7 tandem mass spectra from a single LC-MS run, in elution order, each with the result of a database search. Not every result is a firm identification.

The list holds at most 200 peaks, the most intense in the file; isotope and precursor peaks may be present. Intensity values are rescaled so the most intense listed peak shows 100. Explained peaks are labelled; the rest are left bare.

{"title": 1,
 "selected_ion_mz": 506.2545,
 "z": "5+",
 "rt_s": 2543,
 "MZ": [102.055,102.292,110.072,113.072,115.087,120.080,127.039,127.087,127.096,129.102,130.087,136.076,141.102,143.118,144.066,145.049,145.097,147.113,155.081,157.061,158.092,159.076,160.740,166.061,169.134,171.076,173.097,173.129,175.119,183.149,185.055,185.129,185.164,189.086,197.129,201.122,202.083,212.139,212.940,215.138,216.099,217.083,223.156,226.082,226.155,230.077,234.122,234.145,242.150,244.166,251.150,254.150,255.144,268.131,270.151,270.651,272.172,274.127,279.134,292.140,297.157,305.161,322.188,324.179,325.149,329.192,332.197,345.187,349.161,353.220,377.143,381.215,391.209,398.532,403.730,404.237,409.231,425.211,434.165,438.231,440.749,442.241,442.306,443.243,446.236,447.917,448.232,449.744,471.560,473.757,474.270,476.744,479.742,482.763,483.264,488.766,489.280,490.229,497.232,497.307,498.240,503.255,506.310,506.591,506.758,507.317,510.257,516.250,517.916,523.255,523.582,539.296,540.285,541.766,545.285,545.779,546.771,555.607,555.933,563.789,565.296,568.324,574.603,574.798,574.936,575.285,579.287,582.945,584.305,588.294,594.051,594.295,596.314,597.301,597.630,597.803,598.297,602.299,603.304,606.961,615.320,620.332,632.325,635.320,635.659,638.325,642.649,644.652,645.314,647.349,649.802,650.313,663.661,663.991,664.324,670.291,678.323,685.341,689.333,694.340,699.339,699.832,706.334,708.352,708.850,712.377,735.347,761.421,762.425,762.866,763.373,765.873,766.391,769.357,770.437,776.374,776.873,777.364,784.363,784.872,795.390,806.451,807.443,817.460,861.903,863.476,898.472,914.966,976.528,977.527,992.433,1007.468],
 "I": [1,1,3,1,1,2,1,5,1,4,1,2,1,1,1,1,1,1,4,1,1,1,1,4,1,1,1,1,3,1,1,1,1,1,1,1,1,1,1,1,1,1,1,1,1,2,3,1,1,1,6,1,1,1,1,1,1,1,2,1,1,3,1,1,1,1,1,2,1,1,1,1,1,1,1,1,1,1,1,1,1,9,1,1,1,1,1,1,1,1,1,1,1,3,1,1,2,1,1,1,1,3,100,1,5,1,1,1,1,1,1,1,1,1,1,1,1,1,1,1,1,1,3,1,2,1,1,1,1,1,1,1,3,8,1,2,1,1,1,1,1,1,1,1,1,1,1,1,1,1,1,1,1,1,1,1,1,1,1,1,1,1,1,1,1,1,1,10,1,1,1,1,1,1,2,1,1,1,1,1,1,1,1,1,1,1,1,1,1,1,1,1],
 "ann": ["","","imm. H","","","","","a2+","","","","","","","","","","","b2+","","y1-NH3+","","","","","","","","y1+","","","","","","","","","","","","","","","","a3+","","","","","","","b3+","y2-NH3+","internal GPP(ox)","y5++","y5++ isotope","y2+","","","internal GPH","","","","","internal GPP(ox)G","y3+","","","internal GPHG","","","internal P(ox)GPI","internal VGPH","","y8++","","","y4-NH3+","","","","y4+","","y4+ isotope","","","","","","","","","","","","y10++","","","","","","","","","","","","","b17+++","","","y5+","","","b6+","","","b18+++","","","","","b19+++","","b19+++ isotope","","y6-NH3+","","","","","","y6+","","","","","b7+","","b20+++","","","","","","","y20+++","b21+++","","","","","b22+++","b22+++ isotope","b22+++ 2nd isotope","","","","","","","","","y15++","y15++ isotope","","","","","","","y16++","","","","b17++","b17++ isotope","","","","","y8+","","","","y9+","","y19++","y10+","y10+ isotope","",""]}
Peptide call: GPVGPHGPP(ox)GKDGTSGHP(ox)GPIGPP(ox)GPR, 65% or GPVGPHGPP(ox)GKDGTSGHP(ox)GPIGPPGP(ox)R, 5%

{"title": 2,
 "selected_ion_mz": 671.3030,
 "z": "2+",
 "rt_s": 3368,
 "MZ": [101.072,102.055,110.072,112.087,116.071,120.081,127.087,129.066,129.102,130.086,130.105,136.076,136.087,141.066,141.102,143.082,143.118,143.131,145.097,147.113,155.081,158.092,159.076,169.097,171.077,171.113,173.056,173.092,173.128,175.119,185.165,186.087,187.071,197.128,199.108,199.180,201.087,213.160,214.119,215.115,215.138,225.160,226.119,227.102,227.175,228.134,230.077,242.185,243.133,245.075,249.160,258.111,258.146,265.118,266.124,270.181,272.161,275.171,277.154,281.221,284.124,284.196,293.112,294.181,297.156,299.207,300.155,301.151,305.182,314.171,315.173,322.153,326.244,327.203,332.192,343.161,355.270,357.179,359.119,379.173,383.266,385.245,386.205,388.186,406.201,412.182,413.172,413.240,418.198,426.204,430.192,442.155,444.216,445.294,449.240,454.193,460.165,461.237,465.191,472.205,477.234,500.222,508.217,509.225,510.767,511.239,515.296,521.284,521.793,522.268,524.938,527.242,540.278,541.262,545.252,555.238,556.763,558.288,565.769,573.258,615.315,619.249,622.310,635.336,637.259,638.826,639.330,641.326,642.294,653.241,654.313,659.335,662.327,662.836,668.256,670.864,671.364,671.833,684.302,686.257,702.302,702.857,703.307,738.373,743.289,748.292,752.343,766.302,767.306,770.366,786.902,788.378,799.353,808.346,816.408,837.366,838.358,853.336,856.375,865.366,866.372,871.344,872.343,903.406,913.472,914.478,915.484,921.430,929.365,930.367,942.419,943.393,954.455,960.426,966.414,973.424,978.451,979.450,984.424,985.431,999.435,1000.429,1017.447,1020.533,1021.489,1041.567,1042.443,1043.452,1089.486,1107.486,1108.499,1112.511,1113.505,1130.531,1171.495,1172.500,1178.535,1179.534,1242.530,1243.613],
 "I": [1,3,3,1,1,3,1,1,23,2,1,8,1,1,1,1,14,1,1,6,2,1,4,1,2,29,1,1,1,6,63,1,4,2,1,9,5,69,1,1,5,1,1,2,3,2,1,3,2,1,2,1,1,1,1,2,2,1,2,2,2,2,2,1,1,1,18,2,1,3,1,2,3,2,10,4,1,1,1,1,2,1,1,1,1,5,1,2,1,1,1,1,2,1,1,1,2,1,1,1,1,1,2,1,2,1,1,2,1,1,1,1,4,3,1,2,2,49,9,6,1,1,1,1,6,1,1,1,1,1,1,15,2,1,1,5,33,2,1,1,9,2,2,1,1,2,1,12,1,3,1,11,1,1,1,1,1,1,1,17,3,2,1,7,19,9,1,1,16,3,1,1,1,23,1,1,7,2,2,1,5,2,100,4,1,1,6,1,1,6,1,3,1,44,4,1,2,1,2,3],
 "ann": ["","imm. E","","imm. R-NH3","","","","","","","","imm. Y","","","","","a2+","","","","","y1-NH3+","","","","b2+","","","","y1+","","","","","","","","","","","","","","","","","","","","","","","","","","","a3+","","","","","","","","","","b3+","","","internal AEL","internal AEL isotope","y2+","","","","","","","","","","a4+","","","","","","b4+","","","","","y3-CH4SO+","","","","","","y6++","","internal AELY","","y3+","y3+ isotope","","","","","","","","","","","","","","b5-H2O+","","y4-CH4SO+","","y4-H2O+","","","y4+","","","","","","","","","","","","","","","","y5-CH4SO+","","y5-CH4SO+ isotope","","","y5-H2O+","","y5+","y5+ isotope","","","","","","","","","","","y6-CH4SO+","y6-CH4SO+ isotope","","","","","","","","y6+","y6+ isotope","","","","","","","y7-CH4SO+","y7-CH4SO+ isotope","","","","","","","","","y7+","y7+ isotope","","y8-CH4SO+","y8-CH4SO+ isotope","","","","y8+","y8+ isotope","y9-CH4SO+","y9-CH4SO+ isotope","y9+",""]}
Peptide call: VAELYEEE(cam)M(ox)R, 70%

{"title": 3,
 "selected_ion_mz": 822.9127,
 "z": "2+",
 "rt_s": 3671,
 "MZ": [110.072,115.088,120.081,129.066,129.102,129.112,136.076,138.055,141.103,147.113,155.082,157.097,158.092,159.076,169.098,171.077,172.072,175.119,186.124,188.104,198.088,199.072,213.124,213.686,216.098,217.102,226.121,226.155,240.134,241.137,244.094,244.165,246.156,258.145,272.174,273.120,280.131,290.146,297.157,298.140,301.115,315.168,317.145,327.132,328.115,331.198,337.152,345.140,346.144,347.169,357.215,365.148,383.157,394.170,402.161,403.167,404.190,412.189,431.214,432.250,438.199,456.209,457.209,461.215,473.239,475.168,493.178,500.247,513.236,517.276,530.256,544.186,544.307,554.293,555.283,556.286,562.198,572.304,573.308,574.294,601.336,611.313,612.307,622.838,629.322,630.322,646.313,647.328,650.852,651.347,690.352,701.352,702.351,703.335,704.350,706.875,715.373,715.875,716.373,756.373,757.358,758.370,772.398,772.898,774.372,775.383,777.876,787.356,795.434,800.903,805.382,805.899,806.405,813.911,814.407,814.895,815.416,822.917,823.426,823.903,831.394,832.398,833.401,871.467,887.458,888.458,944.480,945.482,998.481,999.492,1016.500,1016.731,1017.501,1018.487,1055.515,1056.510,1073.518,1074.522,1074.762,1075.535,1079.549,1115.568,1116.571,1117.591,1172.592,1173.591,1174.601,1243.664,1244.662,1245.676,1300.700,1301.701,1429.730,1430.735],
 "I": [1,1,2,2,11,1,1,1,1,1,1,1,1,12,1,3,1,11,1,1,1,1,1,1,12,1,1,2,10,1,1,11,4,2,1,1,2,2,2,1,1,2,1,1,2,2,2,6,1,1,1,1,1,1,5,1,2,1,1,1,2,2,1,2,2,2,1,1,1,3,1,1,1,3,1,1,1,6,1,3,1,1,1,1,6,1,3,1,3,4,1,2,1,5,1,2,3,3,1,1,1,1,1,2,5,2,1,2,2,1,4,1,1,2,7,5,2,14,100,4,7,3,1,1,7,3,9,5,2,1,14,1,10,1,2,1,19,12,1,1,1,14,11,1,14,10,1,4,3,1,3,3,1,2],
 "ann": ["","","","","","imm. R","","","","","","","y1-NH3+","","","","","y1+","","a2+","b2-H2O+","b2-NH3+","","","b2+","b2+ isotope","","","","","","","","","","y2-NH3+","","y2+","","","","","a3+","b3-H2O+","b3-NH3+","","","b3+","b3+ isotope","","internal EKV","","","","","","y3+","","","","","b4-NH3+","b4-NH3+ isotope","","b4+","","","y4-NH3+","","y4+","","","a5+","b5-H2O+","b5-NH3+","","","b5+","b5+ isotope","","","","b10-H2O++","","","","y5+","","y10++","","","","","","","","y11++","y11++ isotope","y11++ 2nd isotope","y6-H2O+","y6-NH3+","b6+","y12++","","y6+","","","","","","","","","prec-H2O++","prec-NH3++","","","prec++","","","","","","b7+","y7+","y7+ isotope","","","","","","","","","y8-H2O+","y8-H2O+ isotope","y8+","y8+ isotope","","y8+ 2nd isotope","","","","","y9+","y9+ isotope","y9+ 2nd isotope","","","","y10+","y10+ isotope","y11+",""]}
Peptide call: TNEKVE(cam)LQELNDR, 50% or TNEKVELQE(cam)LNDR, 10% or TNEKVELQELND(cam)R, 5%

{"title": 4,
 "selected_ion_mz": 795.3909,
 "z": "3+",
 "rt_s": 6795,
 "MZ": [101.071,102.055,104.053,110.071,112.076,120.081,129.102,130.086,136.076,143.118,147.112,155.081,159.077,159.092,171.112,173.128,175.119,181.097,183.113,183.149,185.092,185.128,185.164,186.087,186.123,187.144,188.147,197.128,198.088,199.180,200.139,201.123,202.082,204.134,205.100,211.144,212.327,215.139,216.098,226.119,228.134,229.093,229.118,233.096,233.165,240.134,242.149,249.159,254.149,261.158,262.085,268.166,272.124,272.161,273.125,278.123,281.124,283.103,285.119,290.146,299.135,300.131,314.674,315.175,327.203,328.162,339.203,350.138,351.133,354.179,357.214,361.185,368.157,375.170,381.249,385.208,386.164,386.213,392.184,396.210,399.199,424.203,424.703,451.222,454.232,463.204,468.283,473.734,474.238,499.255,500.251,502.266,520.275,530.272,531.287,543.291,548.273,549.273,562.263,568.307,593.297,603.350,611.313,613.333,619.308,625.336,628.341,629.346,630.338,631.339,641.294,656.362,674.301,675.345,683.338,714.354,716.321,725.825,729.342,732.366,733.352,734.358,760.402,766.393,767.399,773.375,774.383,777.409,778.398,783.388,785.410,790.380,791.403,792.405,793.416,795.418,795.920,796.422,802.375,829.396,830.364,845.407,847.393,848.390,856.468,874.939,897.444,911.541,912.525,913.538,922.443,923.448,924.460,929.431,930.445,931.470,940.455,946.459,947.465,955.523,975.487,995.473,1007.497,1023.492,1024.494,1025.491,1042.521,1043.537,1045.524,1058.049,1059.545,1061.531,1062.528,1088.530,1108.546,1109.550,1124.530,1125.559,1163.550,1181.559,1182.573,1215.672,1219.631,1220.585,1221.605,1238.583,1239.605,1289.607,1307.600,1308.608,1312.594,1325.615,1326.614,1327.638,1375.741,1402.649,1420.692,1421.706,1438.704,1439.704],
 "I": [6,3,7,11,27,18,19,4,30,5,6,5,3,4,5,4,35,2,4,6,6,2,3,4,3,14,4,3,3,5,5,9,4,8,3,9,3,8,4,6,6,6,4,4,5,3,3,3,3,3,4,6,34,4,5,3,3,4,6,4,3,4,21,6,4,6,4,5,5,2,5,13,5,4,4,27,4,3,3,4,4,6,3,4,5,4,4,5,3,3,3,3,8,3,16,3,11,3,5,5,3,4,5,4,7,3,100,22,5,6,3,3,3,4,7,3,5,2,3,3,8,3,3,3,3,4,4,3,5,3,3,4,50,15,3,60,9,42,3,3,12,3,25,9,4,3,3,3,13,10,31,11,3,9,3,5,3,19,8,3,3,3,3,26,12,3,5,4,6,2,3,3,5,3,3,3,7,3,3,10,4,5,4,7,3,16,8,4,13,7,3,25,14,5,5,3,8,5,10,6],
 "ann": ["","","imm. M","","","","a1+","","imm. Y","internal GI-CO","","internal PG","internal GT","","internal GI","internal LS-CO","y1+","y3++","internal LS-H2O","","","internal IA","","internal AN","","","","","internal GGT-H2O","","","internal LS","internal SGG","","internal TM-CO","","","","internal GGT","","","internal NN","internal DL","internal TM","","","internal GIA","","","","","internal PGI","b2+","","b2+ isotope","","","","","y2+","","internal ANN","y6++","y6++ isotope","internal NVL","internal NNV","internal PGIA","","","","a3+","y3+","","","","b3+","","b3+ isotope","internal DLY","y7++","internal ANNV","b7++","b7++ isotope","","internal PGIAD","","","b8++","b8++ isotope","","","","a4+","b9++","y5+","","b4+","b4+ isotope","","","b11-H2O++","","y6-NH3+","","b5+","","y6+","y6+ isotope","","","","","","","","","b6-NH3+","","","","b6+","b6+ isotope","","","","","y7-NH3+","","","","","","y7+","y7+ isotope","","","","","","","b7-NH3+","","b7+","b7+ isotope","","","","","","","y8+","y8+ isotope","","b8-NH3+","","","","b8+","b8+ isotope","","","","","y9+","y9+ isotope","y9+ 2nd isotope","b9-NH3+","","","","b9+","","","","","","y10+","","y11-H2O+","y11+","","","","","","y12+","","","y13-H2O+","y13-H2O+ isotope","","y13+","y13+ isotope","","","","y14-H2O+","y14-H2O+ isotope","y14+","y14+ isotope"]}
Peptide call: (fo)-KDLYANNVLSGGTTMYPGIADR, 50% or K(fo)DLYANNVLSGGTTMYPGIADR, 25%

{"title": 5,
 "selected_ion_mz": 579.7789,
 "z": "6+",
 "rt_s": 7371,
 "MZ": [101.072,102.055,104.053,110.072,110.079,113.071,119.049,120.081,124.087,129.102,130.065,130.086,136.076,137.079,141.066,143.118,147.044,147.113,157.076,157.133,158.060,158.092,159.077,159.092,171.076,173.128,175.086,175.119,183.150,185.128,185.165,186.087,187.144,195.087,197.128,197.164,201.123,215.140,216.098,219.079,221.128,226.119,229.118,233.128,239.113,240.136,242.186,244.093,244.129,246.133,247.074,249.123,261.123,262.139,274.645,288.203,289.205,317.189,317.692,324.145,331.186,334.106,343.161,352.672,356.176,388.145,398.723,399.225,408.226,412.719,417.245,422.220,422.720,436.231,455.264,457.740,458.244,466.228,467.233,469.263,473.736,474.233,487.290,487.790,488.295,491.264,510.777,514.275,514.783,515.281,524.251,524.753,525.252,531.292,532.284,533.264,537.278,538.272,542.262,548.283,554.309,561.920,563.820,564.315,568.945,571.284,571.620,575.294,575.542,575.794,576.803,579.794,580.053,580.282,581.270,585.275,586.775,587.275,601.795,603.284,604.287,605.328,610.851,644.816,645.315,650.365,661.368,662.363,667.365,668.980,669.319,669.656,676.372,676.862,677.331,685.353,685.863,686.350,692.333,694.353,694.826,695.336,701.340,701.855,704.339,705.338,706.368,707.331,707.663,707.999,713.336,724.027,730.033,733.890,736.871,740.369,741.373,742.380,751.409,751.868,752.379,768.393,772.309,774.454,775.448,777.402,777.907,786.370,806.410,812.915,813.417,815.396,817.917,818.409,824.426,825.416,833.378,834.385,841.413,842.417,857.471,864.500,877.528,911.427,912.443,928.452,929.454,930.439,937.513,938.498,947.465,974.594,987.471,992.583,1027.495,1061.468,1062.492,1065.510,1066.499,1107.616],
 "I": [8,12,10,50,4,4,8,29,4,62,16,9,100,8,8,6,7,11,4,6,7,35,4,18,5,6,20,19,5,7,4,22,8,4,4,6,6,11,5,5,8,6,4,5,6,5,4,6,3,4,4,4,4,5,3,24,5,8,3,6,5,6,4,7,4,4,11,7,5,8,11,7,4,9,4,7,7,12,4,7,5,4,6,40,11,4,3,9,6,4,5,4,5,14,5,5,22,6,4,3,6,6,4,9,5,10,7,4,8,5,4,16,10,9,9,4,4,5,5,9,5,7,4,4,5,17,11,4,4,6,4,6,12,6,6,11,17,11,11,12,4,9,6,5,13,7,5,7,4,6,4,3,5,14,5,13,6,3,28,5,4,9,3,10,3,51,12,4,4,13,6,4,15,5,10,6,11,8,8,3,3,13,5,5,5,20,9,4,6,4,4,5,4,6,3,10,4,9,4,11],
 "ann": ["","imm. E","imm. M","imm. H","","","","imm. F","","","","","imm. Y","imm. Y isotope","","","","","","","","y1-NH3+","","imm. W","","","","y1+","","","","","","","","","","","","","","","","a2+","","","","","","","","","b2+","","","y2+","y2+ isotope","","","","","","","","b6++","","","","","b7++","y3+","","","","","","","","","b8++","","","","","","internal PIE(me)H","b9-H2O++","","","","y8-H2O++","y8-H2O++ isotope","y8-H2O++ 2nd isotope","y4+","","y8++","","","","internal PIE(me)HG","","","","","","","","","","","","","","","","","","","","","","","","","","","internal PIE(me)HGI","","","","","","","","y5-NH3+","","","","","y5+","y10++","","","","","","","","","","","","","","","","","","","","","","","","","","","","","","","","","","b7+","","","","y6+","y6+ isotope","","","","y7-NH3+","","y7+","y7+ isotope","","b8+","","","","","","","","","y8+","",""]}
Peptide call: YPIE(me)HGIITNWDDM(ox)EKIWHHSFYNELR, 20% or YPIE(me)HGIITNW(ox)DDMEKIWHHSFYNELR, 5% or YPIE(me)HGIITNWDDMEKIW(ox)HHSFYNELR, 5%

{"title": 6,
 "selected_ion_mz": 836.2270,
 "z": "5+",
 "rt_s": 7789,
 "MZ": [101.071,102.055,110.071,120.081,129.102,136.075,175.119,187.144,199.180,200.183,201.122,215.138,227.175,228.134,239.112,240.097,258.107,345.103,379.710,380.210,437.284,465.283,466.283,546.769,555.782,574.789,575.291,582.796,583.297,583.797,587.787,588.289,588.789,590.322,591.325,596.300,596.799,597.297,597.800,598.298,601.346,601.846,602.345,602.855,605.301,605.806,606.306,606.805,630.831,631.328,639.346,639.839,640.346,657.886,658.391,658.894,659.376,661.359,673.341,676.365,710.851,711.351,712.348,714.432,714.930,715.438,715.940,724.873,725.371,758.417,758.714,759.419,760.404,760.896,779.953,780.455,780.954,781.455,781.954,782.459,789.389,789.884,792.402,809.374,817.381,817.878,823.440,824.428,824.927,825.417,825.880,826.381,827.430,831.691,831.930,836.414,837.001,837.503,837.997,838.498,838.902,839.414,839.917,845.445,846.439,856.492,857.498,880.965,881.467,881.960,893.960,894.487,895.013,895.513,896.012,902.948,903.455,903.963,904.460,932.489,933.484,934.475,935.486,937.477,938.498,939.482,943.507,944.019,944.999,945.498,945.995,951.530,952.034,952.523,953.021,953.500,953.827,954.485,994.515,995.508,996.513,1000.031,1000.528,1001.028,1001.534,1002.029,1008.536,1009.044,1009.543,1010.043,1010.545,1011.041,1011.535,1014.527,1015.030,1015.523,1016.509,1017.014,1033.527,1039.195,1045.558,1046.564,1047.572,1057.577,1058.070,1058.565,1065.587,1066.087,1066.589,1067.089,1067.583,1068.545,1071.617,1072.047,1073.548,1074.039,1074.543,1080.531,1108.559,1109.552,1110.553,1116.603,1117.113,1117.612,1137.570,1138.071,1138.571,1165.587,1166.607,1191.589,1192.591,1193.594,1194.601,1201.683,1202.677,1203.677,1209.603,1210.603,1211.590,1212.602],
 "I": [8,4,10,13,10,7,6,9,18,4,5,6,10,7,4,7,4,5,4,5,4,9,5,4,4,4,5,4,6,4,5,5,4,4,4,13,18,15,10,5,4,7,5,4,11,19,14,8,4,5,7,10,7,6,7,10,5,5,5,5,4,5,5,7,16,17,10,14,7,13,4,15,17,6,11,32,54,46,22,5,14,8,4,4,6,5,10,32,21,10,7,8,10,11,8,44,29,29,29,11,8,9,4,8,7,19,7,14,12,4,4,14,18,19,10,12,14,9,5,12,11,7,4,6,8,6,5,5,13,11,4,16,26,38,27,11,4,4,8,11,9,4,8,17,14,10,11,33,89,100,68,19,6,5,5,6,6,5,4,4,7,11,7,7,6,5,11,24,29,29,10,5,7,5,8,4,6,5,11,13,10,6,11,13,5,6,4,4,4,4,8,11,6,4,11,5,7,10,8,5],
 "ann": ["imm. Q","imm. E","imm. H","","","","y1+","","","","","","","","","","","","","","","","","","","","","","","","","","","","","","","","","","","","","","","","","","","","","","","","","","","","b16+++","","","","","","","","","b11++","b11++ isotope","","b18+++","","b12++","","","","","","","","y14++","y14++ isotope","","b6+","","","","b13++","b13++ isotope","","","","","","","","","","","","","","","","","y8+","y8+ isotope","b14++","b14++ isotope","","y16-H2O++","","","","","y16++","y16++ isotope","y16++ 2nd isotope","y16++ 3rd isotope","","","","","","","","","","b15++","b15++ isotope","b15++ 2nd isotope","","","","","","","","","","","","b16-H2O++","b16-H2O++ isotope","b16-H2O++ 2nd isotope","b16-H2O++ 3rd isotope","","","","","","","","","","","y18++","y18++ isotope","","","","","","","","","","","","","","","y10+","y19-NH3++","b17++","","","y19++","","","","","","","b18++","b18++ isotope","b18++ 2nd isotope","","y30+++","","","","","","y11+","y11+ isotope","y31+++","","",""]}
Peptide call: KVH(cam)EEEIRELQAQLQEQQVQVEMDMSKPDLTAALR, 15% or KVHEEEIRE(cam)LQAQLQEQQVQVEMDMSKPDLTAALR, 5% or KVHEEE(cam)IRELQAQLQEQQVQVEMDMSKPDLTAALR, 5%

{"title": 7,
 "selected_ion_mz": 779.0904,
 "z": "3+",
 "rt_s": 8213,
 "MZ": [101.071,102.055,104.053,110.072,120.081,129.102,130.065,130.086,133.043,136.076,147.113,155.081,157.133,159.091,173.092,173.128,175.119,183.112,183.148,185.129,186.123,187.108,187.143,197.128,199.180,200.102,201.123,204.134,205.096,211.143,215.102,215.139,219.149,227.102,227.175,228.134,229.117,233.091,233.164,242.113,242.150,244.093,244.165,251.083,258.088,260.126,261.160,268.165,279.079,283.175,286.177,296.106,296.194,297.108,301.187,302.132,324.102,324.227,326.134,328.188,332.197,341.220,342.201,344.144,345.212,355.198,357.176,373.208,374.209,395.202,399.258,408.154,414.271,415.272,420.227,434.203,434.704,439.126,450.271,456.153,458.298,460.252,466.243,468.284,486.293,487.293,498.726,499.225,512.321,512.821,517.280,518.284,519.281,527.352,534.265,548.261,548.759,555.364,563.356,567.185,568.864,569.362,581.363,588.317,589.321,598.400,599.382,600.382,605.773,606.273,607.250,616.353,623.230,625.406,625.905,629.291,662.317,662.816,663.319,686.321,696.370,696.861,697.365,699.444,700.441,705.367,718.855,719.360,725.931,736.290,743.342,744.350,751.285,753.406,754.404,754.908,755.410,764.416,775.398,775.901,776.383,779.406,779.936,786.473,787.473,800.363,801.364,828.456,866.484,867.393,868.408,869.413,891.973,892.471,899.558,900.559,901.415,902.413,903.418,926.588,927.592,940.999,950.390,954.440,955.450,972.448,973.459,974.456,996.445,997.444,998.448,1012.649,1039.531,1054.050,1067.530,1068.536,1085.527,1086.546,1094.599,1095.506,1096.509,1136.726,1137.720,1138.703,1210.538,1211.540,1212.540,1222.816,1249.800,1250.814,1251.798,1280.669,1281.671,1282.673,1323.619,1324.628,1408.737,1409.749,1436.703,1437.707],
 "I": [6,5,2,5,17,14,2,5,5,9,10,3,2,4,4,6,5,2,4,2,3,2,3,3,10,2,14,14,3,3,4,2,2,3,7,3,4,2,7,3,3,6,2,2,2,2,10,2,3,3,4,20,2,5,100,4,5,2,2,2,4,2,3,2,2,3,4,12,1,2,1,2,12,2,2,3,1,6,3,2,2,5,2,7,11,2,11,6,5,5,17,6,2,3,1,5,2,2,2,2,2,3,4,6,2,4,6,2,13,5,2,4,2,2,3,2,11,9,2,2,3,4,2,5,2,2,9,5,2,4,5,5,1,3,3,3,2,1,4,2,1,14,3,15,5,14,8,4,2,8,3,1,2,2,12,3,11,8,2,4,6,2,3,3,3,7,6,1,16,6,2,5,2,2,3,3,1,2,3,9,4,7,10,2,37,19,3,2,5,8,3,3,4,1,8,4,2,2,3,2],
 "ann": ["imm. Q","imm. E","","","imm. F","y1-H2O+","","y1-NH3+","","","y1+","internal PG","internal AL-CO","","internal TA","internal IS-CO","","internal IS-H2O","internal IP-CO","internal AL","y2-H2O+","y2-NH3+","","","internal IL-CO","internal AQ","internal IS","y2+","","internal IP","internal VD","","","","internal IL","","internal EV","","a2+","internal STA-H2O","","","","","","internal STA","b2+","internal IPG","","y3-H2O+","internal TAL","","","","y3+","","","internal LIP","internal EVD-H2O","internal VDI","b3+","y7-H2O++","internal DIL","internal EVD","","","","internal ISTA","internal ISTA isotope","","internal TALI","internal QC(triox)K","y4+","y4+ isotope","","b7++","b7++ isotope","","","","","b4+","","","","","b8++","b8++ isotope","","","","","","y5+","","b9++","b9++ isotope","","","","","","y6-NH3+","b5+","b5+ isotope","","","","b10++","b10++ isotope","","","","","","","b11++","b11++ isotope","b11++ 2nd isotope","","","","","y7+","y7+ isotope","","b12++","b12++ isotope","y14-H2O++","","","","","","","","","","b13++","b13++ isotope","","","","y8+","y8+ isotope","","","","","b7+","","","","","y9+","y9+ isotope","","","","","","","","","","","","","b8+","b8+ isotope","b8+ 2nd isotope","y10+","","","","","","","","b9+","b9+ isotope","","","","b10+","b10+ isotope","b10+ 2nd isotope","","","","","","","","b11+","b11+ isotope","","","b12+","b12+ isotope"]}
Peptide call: LFAQQC(triox)KEVDILISTALIPGK, 90%
Mods: trioxidation on C6
Calculated monoisotopic mass: 2334.2505 Da
Share of listed intensity explained: 58%
Organism: Mus musculus
Stretches of unproven order: L1-F2, C6-K7, T15-A16

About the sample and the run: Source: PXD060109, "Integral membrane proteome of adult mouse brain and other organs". Sample: Mus musculus. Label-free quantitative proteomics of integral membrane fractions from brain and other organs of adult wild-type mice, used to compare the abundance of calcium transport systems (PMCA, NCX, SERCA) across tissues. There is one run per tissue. Experimental condition: genotype: wild type; material: bladder; extract: integral membrane fraction (carbonate-extracted); time: adult. Peptides were generated by digestion with trypsin.